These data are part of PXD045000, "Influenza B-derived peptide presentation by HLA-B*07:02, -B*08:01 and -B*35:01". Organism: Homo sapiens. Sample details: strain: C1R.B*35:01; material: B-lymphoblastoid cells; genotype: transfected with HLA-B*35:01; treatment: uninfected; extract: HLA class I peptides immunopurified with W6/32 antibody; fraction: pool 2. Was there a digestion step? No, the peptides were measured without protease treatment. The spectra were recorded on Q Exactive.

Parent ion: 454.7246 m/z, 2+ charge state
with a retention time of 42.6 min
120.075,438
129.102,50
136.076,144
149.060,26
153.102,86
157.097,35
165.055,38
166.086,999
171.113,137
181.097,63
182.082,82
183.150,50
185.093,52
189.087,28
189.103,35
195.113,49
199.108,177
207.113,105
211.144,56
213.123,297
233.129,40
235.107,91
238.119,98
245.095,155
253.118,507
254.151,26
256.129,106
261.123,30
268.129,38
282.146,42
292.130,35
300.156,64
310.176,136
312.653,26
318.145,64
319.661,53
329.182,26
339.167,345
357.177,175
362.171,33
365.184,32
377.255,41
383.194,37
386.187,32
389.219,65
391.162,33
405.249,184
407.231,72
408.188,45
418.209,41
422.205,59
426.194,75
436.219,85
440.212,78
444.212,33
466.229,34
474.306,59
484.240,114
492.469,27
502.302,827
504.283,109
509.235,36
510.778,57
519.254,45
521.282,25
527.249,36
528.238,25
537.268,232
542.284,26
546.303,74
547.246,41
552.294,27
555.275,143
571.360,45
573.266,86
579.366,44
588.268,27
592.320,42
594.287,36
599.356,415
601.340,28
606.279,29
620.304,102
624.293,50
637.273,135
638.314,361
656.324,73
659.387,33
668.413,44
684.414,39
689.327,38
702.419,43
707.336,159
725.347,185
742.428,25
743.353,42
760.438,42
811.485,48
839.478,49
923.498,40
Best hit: TPTPSATSF, 99%
Molecular formula: C40H61N9O15 | Share of listed intensity explained: 37% | Taxon: Homo sapiens | Observed mass: 907.435 Da
Labelled peaks: 166.086 (y_1), 171.113 (a_2), 181.097 (b_2-H2O), 199.108 (b_2), 235.107 (y_2-H2O), 238.119 (PSA-H2O internal), 253.118 (y_2), 256.129 (PSA internal), 282.146 (b_3-H2O), 300.156 (b_3), 357.177 (TPSA internal), 383.194 (PTPS internal), 444.212 (PSATS internal), 466.229 (b_5-H2O), 484.240 (b_5), 537.268 (b_6-H2O), 555.275 (b_6), 638.314 (b_7-H2O), 656.324 (b_7), 725.347 (b_8-H2O), 743.353 (b_8)
Probable second peptide in the scan: VPM(ox)PYTLKVHY [z=3] - 182.082 (y_1), 418.209 (y_3), 546.303 (y_4), 659.387 (y_5), 760.438 (y_6), 923.498 (y_7)